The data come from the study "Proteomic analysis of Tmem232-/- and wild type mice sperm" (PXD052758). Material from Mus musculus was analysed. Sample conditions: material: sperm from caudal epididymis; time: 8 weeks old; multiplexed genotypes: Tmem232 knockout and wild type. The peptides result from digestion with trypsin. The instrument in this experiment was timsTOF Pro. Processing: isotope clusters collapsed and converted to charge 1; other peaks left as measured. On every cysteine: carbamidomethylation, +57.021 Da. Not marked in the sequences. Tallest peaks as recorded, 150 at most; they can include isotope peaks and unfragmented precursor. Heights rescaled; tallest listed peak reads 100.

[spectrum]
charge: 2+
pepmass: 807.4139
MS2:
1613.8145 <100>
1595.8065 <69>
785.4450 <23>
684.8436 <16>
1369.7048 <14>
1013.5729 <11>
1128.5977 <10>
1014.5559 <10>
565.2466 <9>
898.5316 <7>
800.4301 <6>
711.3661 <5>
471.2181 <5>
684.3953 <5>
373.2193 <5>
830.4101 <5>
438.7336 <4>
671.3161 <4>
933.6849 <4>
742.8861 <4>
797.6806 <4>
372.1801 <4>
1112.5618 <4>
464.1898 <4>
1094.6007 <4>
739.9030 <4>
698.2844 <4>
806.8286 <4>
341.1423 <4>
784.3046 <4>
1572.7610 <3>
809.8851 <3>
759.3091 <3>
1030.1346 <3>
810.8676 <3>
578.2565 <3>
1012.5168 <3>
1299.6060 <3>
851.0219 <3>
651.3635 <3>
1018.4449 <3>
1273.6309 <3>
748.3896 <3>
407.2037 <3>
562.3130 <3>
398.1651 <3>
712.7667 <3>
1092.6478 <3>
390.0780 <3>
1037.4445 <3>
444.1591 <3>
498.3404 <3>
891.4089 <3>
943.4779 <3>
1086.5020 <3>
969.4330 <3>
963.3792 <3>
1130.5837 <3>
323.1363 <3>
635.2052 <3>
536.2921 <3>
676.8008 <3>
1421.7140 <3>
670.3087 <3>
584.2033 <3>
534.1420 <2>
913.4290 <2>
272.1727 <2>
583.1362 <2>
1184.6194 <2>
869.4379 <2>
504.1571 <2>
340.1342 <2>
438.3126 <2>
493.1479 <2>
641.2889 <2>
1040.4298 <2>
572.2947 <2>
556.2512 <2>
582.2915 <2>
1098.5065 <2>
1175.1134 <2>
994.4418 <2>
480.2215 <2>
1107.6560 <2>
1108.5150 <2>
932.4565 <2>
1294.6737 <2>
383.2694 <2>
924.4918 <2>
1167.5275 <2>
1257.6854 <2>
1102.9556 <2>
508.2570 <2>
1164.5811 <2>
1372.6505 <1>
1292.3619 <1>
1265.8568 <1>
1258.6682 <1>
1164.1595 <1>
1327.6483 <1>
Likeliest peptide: EPMKDDITGEPLIR
Estimated confidence: almost certain, 99%
Alternatives: none close
Mods: none | Formula: C69H116N18O24S | Theoretical neutral mass: 1612.8131 Da | Mass error: +0.1 ppm | Explained intensity: 37% | From protein: Adenylate kinase 2, mitochondrial (Ak2, Q9WTP6) | Protein positions: 161-174 | Measured neutral mass: 1612.813 Da | Residues the ladder does not order: P2-K4, G9-E10, P11-R14
Annotated peaks: 340.1342 (b3-H2O), 498.3404 (y4), 684.3953 (y6), 698.2844 (b6-H2O), 711.3661 (b13-H2O 2+), 742.8861 (y13 2+), 785.4450 (y7), 898.5316 (y8), 969.4330 (b9-H2O), 1013.5729 (y9), 1128.5977 (y10), 1369.7048 (y12-H2O), 1421.7140 (b13-H2O), 1613.8145 (precursor)